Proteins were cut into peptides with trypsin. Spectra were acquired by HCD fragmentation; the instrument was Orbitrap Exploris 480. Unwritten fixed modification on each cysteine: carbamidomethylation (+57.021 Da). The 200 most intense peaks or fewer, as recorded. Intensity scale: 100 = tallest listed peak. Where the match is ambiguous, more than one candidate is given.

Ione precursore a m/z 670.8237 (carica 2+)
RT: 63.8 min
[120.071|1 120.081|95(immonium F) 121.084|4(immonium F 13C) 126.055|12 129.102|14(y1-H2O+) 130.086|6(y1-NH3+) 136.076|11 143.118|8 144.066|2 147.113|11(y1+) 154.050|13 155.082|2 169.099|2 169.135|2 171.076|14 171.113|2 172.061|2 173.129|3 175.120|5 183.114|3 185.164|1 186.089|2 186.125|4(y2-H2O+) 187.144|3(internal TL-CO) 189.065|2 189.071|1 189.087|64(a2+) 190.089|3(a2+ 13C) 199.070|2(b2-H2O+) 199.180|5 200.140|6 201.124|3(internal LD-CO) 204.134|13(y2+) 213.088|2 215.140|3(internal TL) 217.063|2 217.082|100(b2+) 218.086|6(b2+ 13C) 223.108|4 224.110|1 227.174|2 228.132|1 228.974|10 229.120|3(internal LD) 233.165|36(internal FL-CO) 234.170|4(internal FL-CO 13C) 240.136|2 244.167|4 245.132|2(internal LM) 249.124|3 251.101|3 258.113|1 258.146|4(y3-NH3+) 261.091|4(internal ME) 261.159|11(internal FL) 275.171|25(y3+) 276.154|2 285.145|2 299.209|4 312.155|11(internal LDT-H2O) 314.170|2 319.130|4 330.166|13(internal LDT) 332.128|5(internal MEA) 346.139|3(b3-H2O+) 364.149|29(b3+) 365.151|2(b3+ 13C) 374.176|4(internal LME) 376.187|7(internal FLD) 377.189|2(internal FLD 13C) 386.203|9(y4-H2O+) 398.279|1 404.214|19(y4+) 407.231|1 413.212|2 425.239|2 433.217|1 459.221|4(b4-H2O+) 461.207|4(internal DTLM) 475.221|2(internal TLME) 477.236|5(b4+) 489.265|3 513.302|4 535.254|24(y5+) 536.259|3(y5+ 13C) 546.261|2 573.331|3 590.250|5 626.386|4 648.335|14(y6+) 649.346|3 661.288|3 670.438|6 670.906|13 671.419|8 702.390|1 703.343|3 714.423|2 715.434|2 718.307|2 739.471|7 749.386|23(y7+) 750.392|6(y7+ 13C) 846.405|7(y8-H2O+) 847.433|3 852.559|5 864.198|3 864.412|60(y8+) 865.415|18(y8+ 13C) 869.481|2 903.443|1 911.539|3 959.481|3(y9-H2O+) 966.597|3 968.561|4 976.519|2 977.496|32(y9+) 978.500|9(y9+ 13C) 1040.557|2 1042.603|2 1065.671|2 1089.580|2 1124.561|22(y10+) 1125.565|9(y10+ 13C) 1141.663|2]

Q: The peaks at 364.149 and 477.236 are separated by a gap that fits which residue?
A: Spacing 113.087 -> leucine or isoleucine (L/I), residue mass 113.084.

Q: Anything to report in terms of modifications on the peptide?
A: None.

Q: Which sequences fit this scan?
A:
- SEFLDTLMEAGK - 99%

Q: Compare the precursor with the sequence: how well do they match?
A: The error is -0.1 ppm relative to the theoretical m/z of 670.8238.

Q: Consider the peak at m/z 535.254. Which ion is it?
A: m/z 535.254 represents y5+, namely the last 5 residues (MEAGK), charge 1+.

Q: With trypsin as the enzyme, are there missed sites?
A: Missed cleavages: none.